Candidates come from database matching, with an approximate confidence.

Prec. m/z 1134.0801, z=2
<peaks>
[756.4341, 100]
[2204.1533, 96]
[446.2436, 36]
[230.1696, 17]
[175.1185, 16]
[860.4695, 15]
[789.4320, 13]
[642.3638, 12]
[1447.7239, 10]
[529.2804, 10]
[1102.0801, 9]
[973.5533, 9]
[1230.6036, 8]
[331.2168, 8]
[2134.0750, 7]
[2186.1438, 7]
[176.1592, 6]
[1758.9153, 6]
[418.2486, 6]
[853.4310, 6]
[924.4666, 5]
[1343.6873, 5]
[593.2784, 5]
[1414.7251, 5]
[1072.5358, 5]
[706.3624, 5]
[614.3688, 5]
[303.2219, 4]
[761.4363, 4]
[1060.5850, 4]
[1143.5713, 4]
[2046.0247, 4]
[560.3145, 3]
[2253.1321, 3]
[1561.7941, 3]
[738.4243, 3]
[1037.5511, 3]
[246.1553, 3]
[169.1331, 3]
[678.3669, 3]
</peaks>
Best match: (tmt)-TDM(ox)LFALSAGSGDPVSNLAR
Confidence: 0.99
Mods: a TMT 6/10/11-plex tag on the N-terminus and oxidation on M3 | Molecular formula: C94[13C]4H160N25[15N]O33S | Theoretical neutral mass: 2266.1466 Da | Error: -0.4 ppm | Explained intensity: 70% | Bonds covered: 13 of 19 | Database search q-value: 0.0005 | Source protein: VWFA domain-containing protein (NEMVEDRAFT_v1g207953, A7S7E3) | Position in protein: 5727-5746 | Measured neutral mass: 2266.146 Da | Order not shown by the fragments: G10-D13, P14-V15, S16-L18
Fragment ions: y7 (756.4341); b2 (446.2436); whole tag (230.1696); y1 (175.1185); b6-CH4SO (860.4695); b5-CH4SO (789.4320); b4-CH4SO (642.3638); b13-CH4SO (1447.7239); b3-CH4SO (529.2804); p-CH4SO²⁺ (1102.0801); b7-CH4SO (973.5533); y13 (1230.6036); b1 (331.2168); a2 (418.2486); b5 (853.4310); b6 (924.4666); y14 (1343.6873); b3 (593.2784); y15 (1414.7251); y11 (1072.5358); b4 (706.3624); a1 (303.2219); b8-CH4SO (1060.5850); y12 (1143.5713); y5 (560.3145); y16 (1561.7941); y7-H2O (738.4243); b7 (1037.5511); y2 (246.1553); a4 (678.3669)

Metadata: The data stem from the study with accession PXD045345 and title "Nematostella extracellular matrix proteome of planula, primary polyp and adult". This one is from Nematostella vectensis. Sample conditions: material: decellularized mesoglea (extracellular matrix). The protease here was trypsin. Measured on Q Exactive.